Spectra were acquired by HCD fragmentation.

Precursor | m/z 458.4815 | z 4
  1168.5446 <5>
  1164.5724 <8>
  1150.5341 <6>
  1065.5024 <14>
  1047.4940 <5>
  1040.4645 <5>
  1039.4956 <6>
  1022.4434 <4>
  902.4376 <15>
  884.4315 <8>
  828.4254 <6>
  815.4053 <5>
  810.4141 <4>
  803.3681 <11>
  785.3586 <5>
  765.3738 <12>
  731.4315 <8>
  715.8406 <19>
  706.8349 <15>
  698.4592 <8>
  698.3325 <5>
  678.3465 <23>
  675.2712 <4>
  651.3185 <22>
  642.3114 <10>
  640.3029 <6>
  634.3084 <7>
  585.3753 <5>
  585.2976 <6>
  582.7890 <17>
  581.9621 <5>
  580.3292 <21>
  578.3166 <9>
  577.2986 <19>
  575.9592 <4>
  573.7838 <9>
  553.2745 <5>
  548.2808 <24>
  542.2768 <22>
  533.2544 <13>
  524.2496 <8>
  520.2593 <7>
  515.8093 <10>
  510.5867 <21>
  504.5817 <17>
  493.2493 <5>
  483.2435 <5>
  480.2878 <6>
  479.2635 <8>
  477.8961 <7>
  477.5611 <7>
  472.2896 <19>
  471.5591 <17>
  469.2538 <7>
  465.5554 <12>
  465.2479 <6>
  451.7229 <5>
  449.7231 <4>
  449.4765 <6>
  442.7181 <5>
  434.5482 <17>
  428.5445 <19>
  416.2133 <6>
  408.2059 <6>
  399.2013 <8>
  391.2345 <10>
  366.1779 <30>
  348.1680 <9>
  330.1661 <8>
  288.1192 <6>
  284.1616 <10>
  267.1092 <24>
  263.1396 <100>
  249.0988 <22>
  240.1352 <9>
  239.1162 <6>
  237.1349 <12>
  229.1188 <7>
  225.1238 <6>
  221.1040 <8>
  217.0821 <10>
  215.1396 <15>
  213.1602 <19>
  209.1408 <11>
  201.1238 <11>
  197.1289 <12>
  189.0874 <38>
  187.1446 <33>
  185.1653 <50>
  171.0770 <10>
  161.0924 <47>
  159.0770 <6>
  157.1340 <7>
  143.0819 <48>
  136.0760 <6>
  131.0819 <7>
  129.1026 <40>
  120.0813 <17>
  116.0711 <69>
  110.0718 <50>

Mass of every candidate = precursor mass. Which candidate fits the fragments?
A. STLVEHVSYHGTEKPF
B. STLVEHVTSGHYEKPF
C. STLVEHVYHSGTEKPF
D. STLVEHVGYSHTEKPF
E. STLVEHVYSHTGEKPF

Pick E, STLVEHVYSHTGEKPF. Per candidate, the matched b and y ions number 18 for A, 15 for B, 19 for C, 15 for D and 21 for E.

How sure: high
Interpreted peaks:
ion	m/z
imm H	110.0718
imm F	120.0813
TG-CO internal	131.0819
imm Y	136.0760
TG internal	159.0770
a2	161.0924
b2-H2O	171.0770
LV-CO internal	185.1653
TL-CO internal	187.1446
b2	189.0874
TL-H2O internal	197.1289
VE-CO internal	201.1238
HV-CO internal	209.1408
LV internal	213.1602
TL internal	215.1396
HT-H2O internal	221.1040
VE internal	229.1188
HV internal	237.1349
HT internal	239.1162
EH-H2O internal	249.0988
y2	263.1396
EH internal	267.1092
b3-H2O	284.1616
TGE internal	288.1192
VEH-H2O internal	348.1680
VEH internal	366.1779
y3	391.2345
y7-H2O++	399.2013
y7++	408.2059
TGEK internal	416.2133
y11+++	434.5482
y8-H2O++	442.7181
y8++	451.7229
VEHV internal	465.2479
y12+++	477.5611
y12+++ 13C	477.8961
LVEH internal	479.2635
y13+++	510.5867
y9-H2O++	524.2496
y9++	533.2544
y14+++	548.2808
y10-H2O++	573.7838
y5	577.2986
y15+++	581.9621
y10++	582.7890
y11-H2O++	642.3114
y11++	651.3185
y6	678.3465
y12-H2O++	706.8349
y12++	715.8406
y13++	765.3738
y7	815.4053
y8-H2O	884.4315
y8	902.4376
y9-H2O	1047.4940
y9	1065.5024
y10	1164.5724